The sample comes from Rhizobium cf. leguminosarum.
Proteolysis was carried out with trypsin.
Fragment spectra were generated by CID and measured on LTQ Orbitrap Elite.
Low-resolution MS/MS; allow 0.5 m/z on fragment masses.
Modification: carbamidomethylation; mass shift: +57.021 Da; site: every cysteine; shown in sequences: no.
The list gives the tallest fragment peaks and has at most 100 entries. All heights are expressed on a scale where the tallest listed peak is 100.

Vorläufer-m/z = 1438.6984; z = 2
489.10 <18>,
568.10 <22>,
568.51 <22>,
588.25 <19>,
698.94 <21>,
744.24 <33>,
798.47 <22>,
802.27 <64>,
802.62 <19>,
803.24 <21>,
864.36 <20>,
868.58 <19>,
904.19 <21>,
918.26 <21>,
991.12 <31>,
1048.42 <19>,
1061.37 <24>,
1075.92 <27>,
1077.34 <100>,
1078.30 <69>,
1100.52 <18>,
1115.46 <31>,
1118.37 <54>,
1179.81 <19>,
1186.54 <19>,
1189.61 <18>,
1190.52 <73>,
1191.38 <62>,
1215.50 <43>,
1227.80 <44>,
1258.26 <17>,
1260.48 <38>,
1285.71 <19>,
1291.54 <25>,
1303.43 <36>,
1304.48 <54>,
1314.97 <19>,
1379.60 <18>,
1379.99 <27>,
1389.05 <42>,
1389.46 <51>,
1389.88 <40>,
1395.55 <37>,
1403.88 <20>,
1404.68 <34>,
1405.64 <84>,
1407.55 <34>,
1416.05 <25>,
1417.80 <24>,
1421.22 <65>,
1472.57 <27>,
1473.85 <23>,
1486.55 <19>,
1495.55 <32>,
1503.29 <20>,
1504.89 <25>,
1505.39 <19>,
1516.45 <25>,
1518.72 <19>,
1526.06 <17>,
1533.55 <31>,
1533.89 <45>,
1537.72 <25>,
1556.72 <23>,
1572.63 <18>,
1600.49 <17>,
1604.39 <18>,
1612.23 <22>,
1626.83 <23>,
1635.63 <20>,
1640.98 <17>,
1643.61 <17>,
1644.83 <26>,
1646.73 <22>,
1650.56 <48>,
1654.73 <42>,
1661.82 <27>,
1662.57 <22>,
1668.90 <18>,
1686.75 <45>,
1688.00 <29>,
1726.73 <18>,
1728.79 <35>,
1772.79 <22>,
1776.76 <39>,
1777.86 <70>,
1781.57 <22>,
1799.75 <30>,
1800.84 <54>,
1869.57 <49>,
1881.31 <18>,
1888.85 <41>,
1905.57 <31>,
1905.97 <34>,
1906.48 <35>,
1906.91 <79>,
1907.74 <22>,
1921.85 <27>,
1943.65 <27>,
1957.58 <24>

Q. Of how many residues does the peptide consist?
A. Residue count: 25.

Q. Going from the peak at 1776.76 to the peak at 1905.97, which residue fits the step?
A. They sit 129.21 apart, and that matches glutamate (E) (residue mass 129.04).

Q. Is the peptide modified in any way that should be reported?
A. Modifications to report: none.

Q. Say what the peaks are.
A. 489.10 [y4] | 588.25 [y5 +V] | 802.27 [y7 +LT] | 1077.34 [y9 +CD] | 1190.52 [y10 +I] | 1404.68 [y12 +TL] | 1533.55 [y13 +E] | 1661.82 [y14 +Q] | 1776.76 [y15 +D] | 1905.97 [y16 +E] | 1389.05 [y24++] | 1100.52 [b10] | 1215.50 [b11 +D] | 1472.57 [b13 +QE] | 1686.75 [b15 +TL] | 1799.75 [b16 +I] | 1556.72 [b14-NH3] | 1078.30 [y9 13C] | 1191.38 [y10 13C]

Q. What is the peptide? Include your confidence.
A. VPVGTQIFEEDQETLICDLTVEGQR
Certainty: 0.99

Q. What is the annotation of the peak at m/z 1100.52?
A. What appears at m/z 1100.52 is b10, namely the first 10 residues (VPVGTQIFEE), charge 1+.

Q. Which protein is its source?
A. GTPase Obg (obgE, A0A154ISG2, Rhizobium leguminosarum), residues 90 to 114 (not unique: other genes encoding it, 2).